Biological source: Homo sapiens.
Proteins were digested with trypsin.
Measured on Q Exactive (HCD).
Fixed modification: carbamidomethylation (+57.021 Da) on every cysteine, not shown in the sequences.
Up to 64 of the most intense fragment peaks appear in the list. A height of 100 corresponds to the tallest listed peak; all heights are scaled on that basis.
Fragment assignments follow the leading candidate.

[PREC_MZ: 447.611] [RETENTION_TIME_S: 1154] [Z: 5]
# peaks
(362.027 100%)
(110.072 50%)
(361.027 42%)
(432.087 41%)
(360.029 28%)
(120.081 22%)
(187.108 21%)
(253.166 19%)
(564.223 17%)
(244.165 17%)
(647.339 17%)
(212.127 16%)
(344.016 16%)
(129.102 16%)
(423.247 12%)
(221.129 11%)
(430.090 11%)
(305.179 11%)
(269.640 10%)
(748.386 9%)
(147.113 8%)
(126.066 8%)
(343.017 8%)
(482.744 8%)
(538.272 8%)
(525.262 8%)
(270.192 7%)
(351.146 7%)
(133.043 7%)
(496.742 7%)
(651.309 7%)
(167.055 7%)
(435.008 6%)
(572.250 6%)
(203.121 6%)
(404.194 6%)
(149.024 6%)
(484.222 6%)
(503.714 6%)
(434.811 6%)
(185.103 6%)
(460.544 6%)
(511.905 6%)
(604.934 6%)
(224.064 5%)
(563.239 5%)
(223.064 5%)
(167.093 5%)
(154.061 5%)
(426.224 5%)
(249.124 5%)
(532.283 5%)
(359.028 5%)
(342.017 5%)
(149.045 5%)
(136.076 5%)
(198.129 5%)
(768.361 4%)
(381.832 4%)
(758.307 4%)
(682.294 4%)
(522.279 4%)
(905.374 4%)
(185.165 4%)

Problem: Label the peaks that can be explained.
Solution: [(147.113, "y1 +K"), (244.165, "y2 +P"), (404.194, "y3 +C"), (564.223, "y4 +C"), (351.146, "y5++ +H"), (758.307, "y6 +G"), (905.374, "y7 +F"), (503.714, "y8++ +T"), (572.250, "y9++ +H"), (381.832, "y9+++"), (460.544, "y11+++ +HV"), (484.222, "y12+++ +A"), (270.192, "b2 +LR"), (423.247, "b3 +H(ox)"), (212.127, "b3++"), (538.272, "b4 +D"), (269.640, "b4++"), (496.742, "b8++"), (129.102, "y1-H2O"), (563.239, "y9-H2O++"), (253.166, "b2-NH3"), (203.121, "b3-H2O++"), (434.811, "precursor-CH4SO^5"), (110.072, "Imm-H"), (120.081, "Imm-F"), (133.043, "Imm-C(cam)"), (435.008, "precursor-CH4SO^5 isotope")]

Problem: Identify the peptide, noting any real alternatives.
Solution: LRH(ox)DVM(ox)AHVHTFGHCCPK
Match probability: 85%
Alternative assignments: none

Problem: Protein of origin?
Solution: Adenylosuccinate lyase (ADSL, P30566), residues 84 to 101.

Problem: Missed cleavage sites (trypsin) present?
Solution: Yes; the enzyme missed 1, after R2.